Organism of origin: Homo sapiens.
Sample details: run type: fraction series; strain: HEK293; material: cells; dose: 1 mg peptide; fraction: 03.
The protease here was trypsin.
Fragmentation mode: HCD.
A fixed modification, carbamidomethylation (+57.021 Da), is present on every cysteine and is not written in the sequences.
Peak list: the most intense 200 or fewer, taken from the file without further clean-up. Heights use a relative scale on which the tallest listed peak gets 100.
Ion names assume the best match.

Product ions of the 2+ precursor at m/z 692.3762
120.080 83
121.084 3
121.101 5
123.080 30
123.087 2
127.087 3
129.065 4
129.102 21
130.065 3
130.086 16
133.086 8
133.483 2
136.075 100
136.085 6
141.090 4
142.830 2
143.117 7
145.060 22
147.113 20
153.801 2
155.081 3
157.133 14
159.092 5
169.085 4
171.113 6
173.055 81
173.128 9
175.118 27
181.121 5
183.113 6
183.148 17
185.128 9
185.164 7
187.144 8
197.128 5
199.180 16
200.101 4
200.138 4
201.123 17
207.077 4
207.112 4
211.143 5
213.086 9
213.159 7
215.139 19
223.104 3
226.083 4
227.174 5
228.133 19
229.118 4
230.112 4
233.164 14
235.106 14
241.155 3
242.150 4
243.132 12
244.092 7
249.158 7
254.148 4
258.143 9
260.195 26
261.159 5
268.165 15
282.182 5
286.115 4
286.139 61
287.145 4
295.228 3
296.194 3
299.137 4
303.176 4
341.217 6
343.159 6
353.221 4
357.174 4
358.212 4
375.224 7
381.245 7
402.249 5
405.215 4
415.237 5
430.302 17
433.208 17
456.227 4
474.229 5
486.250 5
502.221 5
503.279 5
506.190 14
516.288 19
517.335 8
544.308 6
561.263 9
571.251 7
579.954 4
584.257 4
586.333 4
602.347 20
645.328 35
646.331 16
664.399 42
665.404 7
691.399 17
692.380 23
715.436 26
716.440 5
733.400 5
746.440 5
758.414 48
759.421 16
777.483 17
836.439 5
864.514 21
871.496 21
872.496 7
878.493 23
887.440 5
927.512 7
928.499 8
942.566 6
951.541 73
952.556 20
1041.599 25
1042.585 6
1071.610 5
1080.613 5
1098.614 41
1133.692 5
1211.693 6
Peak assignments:
mz,ion
147.113,y1
260.195,y2
430.302,y4
517.335,y5
664.399,y6
777.483,y7
864.514,y8
951.541,y9
1098.614,y10
1211.693,y11
173.055,b1
286.139,b2
433.208,b3
129.102,y1-H2O
130.086,y1-NH3
1080.613,y10-H2O
502.221,b4-H2O
145.060,a1
258.143,a2
405.215,a3
692.380,prec 2+
120.080,immonium F
121.084,immonium F isotope
287.145,b2 isotope
665.404,y6 isotope
Sequence: (+43.01)-Q(+0.98)LFSSLFSGILK
Confidence: 99%
Alternative assignments: none
PTMs: carbamylation on the N-terminus and deamidation on Q1
Mass error: -4.9 ppm
Cleavages seen: 10 of 11
Source protein: DNA-dependent protein kinase catalytic subunit (PRKDC, P78527)
Residues: 2807-2818
Organism: Homo sapiens